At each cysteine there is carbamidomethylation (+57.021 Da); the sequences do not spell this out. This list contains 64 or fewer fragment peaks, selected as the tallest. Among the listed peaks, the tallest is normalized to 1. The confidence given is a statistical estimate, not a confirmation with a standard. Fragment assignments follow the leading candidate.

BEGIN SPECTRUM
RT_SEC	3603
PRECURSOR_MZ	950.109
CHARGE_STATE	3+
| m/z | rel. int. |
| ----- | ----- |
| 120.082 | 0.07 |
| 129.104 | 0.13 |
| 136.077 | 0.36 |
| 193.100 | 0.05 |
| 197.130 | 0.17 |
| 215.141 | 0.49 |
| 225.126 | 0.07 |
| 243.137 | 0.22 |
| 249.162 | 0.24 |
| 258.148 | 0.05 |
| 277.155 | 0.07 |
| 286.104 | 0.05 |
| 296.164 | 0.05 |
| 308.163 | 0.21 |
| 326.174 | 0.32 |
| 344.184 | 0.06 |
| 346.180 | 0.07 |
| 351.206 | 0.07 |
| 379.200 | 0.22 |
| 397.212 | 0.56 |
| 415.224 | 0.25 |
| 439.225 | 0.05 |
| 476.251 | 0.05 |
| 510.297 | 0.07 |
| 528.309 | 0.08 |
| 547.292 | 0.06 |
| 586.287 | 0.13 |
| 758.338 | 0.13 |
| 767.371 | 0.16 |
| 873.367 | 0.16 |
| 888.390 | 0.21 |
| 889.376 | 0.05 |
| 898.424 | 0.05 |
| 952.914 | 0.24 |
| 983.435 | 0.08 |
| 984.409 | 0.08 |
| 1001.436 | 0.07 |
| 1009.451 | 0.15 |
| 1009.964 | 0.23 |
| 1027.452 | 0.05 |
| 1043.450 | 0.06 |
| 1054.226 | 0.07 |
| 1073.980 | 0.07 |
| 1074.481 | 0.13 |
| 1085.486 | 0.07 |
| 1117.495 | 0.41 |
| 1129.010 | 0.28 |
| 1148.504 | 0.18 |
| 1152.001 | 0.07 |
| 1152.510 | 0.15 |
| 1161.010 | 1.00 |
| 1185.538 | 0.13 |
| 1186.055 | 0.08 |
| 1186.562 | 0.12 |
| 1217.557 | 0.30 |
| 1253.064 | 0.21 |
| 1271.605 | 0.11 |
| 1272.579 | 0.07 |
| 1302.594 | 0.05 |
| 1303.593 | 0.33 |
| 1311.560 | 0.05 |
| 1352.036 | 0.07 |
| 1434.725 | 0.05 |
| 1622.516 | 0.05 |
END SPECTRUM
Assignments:
476.25	y4
547.29	y5
767.37	y7
898.42	y8
1027.45	y9
1302.59	y11
888.39	y15 2+
952.91	y16 2+
1009.45	y17 2+
1073.98	y18 2+
1117.50	y19 2+
1161.01	y20 2+
1217.56	y21 2+
1253.06	y22 2+
1303.59	y23 2+
243.14	b2
344.18	b3
415.22	b4
528.31	b5
1129.01	y20-CH4SO 2+
1152.00	y20-H2O 2+
1152.51	y20-NH3 2+
225.13	b2-H2O
326.17	b3-H2O
397.21	b4-H2O
510.30	b5-H2O
1271.61	b12-H2O
215.14	a2
258.15	KE internal
136.08	immonium Y
1074.48	y18 2+ 13C
Putative peptide: EITALSSEIESEQEM[+15.9949]KEMGYAATER (moderate, 70%) or EITALSSEIESEQEMKEM[+15.9949]GYAATER (very low, 30%)
Taxon: Homo sapiens

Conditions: Species sampled: Homo sapiens. The protein sample was treated with trypsin for digestion. Precursor fragmentation: HCD.